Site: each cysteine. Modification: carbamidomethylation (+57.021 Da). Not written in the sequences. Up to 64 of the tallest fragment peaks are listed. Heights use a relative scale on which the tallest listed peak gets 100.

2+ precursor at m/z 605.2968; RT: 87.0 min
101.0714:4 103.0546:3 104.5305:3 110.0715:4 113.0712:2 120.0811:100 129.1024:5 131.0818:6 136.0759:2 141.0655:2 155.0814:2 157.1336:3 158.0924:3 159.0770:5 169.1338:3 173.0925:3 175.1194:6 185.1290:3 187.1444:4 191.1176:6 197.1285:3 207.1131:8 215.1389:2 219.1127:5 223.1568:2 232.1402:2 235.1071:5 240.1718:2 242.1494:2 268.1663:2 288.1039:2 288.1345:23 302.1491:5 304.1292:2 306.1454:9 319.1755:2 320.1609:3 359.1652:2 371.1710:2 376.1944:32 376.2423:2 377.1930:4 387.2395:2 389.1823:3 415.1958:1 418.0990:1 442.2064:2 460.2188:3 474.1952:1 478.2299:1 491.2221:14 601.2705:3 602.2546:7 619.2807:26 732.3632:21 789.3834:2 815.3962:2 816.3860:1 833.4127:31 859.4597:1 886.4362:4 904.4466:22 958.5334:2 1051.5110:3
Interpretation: ASFATLQDGSGR
P(correct): 0.99
PTMs: none
Calculated monoisotopic mass: 1208.5786 Da
Intensity explained: 86%
Ions assigned:
101.0714	immonium Q
120.0811	immonium F
131.0818	a2
141.0655	b2-H2O
155.0814	internal AT-H2O
158.0924	y1-NH3
159.0770	b2
173.0925	internal AT
175.1194	y1
187.1444	internal TL-CO
191.1176	internal FA-CO
197.1285	internal TL-H2O
207.1131	internal SF-CO
215.1389	internal TL
219.1127	internal FA
232.1402	y2
235.1071	internal SF
242.1494	internal LQ
288.1345	b3-H2O
302.1491	y3-NH3
306.1454	b3
319.1755	y3
320.1609	internal FAT
376.1944	y4
460.2188	b5-H2O
474.1952	y5-NH3
478.2299	b5
491.2221	y5
601.2705	y6-H2O
602.2546	y6-NH3
619.2807	y6
732.3632	y7
815.3962	y8-H2O
816.3860	b8-H2O
833.4127	y8
886.4362	y9-H2O
904.4466	y9
1051.5110	y10

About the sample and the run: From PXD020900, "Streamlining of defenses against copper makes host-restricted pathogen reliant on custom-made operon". Taxonomy: Bordetella bronchiseptica. Digestion was done with trypsin. Measured on Q Exactive.